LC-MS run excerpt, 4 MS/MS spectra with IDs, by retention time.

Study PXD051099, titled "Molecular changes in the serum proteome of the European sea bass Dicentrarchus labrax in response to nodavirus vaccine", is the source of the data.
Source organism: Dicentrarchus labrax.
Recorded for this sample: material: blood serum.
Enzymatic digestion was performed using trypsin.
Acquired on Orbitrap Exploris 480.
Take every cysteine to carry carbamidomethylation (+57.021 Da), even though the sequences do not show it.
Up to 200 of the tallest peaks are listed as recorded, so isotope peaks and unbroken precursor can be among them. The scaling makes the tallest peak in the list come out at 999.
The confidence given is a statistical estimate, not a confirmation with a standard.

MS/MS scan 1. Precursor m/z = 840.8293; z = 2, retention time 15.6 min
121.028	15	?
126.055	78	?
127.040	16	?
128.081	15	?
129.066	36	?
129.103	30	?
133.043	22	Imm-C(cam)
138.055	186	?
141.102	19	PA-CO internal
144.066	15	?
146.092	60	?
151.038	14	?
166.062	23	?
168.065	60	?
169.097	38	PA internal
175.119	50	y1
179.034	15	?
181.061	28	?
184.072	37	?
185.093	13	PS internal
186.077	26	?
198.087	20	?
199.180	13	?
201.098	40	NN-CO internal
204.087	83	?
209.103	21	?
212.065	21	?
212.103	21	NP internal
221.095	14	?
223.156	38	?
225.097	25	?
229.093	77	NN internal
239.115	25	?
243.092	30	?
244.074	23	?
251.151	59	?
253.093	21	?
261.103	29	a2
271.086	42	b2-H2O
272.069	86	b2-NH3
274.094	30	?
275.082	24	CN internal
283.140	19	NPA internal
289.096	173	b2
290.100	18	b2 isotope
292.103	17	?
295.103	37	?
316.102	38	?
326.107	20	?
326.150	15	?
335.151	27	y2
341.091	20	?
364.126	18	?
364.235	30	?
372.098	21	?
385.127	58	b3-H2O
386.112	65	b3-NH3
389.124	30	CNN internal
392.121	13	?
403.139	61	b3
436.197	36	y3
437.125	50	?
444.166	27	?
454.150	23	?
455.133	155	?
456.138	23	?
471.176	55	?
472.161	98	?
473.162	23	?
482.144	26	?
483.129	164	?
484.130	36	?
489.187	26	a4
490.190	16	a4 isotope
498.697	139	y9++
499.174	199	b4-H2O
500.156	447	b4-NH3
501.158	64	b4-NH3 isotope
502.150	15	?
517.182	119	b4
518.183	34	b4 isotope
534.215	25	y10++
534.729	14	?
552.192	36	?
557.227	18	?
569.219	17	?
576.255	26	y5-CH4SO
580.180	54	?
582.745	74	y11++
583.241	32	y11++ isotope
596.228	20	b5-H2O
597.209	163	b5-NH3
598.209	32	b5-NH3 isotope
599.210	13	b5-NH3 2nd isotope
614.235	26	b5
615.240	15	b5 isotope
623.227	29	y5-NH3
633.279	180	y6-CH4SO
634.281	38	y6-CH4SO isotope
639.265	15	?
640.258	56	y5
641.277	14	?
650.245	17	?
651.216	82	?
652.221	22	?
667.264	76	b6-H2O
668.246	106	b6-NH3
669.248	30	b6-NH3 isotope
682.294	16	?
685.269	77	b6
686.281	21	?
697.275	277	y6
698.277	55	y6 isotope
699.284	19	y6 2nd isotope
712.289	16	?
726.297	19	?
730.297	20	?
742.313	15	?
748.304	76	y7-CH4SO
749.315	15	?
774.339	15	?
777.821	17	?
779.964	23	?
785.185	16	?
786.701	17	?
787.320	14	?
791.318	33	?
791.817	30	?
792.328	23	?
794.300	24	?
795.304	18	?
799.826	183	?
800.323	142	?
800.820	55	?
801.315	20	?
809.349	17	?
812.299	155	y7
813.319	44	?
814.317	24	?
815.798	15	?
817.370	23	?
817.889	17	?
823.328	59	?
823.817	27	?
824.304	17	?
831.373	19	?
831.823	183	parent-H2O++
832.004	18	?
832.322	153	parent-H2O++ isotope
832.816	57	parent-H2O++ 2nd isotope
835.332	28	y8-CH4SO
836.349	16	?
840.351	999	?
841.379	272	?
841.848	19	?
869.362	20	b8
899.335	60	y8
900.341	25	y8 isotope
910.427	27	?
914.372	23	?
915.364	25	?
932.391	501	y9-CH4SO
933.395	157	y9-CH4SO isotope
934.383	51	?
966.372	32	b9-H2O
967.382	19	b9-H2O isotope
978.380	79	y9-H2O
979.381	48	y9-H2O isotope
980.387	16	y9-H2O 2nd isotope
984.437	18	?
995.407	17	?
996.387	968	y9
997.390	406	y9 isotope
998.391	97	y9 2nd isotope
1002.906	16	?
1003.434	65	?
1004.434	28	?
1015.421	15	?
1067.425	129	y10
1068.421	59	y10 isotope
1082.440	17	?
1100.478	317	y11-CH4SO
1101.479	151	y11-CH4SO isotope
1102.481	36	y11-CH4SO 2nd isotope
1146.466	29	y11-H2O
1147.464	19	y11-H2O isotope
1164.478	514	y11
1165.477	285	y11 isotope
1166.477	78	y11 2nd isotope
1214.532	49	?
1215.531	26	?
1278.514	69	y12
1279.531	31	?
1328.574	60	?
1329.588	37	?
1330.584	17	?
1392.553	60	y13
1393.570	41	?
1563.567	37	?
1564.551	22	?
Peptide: QCNNPAPSN(deam)GGM(ox)TCR
Probability: 0.99
Explained intensity: 61%; Residues the ladder does not order: Q1-C2, G11-M12

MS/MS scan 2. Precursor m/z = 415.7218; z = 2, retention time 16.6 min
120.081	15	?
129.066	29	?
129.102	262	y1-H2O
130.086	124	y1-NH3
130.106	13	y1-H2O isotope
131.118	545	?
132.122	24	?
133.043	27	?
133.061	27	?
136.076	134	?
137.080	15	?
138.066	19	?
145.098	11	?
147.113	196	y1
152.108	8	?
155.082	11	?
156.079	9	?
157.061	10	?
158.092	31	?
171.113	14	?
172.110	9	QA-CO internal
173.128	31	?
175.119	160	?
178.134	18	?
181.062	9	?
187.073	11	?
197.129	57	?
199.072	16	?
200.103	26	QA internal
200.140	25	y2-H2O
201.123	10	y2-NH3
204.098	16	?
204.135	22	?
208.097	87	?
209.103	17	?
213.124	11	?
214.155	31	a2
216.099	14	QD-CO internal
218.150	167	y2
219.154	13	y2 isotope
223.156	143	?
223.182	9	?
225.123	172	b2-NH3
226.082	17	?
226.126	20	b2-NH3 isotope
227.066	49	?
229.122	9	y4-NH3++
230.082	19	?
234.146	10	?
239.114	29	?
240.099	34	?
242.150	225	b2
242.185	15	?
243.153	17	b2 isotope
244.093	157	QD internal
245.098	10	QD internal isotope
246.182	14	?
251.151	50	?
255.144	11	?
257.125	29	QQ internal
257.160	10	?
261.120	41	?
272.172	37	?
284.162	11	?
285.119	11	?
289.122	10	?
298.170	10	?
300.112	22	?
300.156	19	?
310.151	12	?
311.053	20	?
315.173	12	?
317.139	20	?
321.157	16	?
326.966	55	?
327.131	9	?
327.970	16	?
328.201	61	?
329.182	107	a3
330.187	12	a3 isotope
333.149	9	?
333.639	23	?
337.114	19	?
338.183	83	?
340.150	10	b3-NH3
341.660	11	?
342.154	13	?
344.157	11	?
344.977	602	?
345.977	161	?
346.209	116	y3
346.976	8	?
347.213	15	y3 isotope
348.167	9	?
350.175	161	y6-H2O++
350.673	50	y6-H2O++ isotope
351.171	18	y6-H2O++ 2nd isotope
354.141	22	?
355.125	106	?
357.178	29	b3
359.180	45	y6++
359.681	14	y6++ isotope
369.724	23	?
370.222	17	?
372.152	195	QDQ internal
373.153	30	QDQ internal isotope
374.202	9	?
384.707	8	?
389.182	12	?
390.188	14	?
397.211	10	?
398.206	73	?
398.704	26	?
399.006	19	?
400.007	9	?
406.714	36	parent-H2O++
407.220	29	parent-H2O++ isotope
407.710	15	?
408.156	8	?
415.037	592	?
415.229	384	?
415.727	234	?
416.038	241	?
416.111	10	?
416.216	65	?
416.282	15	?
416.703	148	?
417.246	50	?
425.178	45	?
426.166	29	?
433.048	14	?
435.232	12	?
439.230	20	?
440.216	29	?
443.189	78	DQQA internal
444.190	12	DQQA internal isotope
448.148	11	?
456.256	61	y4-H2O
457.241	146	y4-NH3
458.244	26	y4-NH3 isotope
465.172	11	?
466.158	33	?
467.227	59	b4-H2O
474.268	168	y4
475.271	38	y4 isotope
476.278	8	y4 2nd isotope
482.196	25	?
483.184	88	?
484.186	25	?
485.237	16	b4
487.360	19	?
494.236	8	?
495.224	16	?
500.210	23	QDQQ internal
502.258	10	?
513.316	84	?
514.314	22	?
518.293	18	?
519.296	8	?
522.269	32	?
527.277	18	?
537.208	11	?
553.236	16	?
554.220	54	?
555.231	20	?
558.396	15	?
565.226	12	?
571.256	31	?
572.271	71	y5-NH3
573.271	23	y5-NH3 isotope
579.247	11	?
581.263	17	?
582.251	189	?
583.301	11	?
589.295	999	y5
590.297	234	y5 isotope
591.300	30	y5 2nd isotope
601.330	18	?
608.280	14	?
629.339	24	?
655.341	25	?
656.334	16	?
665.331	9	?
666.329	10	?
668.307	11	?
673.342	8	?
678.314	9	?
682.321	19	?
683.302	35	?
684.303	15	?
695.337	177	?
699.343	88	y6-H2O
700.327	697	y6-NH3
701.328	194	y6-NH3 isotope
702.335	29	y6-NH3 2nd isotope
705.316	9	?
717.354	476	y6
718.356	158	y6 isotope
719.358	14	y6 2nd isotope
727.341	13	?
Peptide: LQDQQAK
Probability: 0.99
Explained intensity: 48%; Residues the ladder does not order: none

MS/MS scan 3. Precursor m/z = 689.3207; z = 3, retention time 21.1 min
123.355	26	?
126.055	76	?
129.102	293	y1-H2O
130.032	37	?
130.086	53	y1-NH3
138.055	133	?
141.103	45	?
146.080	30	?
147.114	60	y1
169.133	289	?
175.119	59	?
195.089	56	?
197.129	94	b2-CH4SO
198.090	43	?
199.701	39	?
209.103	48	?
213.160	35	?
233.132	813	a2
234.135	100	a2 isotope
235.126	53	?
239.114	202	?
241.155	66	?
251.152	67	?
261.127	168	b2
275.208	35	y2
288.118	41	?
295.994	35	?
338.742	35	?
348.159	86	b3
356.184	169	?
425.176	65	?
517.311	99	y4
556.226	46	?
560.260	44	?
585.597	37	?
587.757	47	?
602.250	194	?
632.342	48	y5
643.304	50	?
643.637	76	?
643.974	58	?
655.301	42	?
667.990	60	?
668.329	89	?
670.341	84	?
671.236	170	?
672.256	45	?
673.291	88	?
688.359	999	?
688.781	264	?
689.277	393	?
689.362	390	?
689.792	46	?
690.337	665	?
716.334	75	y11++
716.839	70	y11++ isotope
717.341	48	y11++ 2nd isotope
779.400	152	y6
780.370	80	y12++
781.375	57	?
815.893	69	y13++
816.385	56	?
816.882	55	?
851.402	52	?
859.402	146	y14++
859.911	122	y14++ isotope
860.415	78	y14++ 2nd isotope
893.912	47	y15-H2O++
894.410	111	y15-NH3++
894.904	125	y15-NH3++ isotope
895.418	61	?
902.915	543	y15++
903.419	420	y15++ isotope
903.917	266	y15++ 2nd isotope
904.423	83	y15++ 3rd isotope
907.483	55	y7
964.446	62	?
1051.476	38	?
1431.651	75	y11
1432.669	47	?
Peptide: M(ox)ISSAQSCNYKFDNQKK with an M+1 precursor
Probability: 0.99
Explained intensity: 43%; Species: Dicentrarchus labrax; Residues the ladder does not order: M1-I2, S7-Y10, N14-Q15

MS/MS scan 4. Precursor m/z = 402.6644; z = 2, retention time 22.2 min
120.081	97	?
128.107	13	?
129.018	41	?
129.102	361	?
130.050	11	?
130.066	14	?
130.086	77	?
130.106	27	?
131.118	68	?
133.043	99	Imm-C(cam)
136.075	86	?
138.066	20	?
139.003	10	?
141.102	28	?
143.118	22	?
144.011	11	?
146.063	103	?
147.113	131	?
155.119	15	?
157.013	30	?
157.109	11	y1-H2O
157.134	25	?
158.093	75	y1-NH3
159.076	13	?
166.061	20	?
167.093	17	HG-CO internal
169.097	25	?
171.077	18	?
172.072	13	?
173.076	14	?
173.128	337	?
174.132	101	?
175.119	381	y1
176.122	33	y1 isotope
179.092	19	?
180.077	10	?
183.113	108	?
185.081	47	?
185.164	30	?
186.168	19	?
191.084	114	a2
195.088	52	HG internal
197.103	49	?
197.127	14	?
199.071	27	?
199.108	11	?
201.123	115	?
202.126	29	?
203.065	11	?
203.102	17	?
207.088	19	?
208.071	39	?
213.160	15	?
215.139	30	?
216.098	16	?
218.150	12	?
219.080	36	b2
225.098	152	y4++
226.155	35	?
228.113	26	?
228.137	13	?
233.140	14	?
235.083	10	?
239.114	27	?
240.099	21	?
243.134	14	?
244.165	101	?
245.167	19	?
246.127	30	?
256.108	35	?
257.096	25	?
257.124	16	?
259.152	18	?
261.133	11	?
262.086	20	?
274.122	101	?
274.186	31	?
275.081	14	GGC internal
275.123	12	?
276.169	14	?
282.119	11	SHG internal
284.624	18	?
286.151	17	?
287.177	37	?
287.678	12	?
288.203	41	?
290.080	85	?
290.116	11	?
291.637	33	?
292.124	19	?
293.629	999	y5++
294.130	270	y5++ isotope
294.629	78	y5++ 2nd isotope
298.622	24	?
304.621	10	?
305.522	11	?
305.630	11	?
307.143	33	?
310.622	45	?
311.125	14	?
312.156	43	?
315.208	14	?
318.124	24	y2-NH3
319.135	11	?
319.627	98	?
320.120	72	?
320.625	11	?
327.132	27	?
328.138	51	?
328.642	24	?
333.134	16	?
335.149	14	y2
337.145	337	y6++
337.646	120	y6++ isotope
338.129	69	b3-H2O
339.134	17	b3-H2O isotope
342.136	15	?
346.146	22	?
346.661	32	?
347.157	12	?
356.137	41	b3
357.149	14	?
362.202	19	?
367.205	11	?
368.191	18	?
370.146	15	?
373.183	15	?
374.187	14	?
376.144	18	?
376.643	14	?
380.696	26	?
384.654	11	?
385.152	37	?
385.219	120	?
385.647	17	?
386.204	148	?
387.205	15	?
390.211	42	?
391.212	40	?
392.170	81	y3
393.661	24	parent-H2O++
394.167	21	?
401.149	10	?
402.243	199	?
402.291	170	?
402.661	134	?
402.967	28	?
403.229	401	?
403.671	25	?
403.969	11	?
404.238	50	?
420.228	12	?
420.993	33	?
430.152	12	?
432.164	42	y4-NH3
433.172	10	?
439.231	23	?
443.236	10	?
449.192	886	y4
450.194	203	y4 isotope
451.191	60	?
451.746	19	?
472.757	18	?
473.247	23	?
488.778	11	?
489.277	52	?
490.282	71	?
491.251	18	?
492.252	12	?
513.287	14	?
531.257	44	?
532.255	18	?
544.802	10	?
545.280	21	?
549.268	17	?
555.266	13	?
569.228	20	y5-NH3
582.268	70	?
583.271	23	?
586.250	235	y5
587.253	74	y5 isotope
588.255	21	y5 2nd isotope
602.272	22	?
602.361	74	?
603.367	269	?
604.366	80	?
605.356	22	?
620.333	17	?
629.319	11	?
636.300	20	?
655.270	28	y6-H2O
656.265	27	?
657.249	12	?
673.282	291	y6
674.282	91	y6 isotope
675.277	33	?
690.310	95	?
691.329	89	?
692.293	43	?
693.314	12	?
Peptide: MSHGGCR
Probability: 0.98
Explained intensity: 42%; Species: Dicentrarchus labrax; Residues the ladder does not order: none